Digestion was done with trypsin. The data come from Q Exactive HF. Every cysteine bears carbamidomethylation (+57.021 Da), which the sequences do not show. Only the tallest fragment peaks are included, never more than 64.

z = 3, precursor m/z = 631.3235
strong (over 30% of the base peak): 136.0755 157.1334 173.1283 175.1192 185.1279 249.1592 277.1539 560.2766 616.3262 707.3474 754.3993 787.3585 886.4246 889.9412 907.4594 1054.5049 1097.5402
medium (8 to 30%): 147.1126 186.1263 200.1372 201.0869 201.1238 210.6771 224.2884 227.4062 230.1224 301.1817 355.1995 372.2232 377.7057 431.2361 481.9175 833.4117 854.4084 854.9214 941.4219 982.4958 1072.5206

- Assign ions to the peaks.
  - 175.1192: y1
- 431.2361: y4
- 560.2766: y5
- 707.3474: y6
- 907.4594: y8
- 854.4084: y15²⁺
- 889.9412: y16²⁺
- 185.1279: b2
- 787.3585: b7
- 886.4246: b8
- 1072.5206: b10
- 1054.5049: b10-H2O
- 157.1334: a2

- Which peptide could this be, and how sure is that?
  IASDRDEVVSLFEQGAR (99%)